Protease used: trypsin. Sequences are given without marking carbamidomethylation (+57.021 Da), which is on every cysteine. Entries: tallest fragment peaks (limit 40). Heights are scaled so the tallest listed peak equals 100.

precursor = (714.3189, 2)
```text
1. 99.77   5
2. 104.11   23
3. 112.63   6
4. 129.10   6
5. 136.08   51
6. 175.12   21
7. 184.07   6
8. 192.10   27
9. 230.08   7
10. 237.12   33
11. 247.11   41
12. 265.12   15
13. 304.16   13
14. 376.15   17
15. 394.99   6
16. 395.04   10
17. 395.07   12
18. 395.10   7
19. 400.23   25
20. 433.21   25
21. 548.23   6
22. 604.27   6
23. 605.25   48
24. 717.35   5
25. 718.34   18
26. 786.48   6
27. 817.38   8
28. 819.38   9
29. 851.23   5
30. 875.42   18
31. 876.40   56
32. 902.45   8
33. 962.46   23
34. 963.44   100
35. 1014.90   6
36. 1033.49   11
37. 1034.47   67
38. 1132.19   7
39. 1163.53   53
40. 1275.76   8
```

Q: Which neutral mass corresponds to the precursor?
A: Multiplying (m/z − 1.00728) by 2 gives a neutral mass of 1426.623 Da.

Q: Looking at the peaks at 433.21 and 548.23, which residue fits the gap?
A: Peak-to-peak difference 115.02; matches asparagine (N) with deamidation, residue mass 115.03.

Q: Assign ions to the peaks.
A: y9 963.44, y10 1034.47, y8 876.40, y11 1163.53, immonium Y 136.08, y5 605.25, b2-18 247.11, a2 237.12, y3 433.21, y1 175.12, y6 718.34, b3-18 376.15, b2 265.12, y2 304.16, y7 819.38, y4 548.23

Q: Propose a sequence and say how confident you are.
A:
- YTEASGTLGN[Deamidated]EER, probability 99%

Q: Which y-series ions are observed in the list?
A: y1, y2, y3, y4, y5, y6, y7, y8, y9, y10 and y11.

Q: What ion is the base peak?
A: The m/z 963.44 peak is y9, meaning the last 9 residues (SGTLGNEER), charge 1+.

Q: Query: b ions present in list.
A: b2.